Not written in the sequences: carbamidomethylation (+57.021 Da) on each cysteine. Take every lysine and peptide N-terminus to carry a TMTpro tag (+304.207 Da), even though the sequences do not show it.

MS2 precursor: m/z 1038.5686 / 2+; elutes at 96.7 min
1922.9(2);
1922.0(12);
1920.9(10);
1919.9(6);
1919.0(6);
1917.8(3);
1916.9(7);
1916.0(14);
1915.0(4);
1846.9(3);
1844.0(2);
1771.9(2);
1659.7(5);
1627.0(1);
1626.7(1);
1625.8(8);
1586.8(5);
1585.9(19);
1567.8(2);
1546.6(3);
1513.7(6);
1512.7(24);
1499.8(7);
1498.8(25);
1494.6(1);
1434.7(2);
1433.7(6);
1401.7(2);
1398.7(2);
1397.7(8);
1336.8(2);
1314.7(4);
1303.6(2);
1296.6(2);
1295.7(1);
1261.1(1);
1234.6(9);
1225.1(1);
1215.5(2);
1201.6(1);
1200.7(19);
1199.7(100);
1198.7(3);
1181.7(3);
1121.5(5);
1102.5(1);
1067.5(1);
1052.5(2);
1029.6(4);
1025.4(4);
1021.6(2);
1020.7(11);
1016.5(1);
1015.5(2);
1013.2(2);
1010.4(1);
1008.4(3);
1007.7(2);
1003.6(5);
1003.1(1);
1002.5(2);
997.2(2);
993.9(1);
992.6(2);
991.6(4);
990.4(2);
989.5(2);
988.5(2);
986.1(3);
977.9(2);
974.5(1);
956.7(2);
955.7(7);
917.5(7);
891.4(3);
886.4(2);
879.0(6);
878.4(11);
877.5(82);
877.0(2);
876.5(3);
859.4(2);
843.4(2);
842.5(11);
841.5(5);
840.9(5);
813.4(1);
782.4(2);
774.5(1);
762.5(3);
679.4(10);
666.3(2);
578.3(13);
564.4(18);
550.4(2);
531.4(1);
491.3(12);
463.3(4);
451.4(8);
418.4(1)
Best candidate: WSPSDPFLYDLK (firm, 99%)
Molecular formula: C87[13C]14H148N16[15N]4O26 | Calculated monoisotopic mass: 2075.1225 Da | Precursor mass error: +0.1 ppm | Matched intensity: 68% | Bonds covered: 11 of 11 | Source protein: Beta-galactosidase (KY5_7374, A0A291QLF4) | Protein's organism: Streptomyces formicae | Neutral mass: 2075.123 Da | Peptide ends: one end was not made by the enzyme | Order taken from the database: none
Annotated peaks: {"y7": 1199.7, "b5": 877.5, "y10": 1498.8, "b10": 1512.7, "y11": 1585.9, "y7 isotope": 1200.7, "y2": 564.4, "b2": 578.3, "b1": 491.3, "b5 isotope": 878.4, "y4": 842.5, "y3": 679.4, "b8": 1234.6, "b9": 1397.7, "y1": 451.4, "b11": 1625.8, "y5": 955.7, "y10 isotope": 1499.8, "b10 isotope": 1513.7, "b7": 1121.5, "y11 isotope": 1586.8, "a1": 463.3, "prec-H2O^2+": 1029.6, "y8": 1314.7, "b4": 762.5, "y7-H2O": 1181.7, "y9": 1401.7, "b5-H2O": 859.4, "y11-H2O": 1567.8, "y5 isotope": 956.7, "y4 isotope": 843.4, "b9 isotope": 1398.7, "b6": 974.5, "b11 isotope": 1626.7}

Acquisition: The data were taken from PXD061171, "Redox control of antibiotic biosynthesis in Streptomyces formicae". Sample source (organism): Streptomyces formicae. The sample: material: whole-cell biomass; medium: SFM agar; time: 5 days growth. Digestion of the proteins employed trypsin. Mass spectrometer: Orbitrap Eclipse. Fragmentation method: CID. Fragment masses are of low resolution, good to about 0.5 m/z.